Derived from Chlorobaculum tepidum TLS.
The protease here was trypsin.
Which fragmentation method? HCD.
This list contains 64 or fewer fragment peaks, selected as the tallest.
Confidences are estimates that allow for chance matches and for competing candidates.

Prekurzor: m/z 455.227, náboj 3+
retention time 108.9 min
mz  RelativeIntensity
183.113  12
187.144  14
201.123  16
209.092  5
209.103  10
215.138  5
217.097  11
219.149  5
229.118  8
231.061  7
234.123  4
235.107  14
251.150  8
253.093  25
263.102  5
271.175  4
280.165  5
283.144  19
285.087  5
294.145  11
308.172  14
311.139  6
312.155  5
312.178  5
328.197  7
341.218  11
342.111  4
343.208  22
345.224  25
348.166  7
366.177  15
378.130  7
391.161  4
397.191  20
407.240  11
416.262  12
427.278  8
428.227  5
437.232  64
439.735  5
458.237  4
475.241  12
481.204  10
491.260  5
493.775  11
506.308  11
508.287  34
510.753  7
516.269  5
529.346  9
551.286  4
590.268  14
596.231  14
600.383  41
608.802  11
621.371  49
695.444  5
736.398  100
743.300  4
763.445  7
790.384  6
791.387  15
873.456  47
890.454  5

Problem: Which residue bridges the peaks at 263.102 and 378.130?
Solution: The residue matching the gap of 115.028 is aspartate (D), residue mass 115.027.

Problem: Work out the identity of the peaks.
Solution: y(6) 736.40 | y(7)++ 437.23 | y(5) 621.37 | y(7) 873.46 | y(4) 508.29 | y(3) 345.22 | internal HD 253.09 | internal DI-CO 201.12 | internal DIH 366.18 | a(2) 235.11 | y(8)++ 493.78 | y(10)++ 608.80 | internal DDIH 481.20 | internal IH 251.15 | internal DI 229.12 | internal DD 231.06 | y(3)-NH3 328.20 | b(3) 378.13 | b(2) 263.10 | y(4)-NH3 491.26 | y(7)-H2O++ 428.23 | b(6) 743.30 | y(9)++ 551.29 | y(2)-NH3 271.18

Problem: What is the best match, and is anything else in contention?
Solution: FDDIHDLYGIR
Certainty: firm
Runners-up: nothing close

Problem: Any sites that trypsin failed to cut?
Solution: No, none.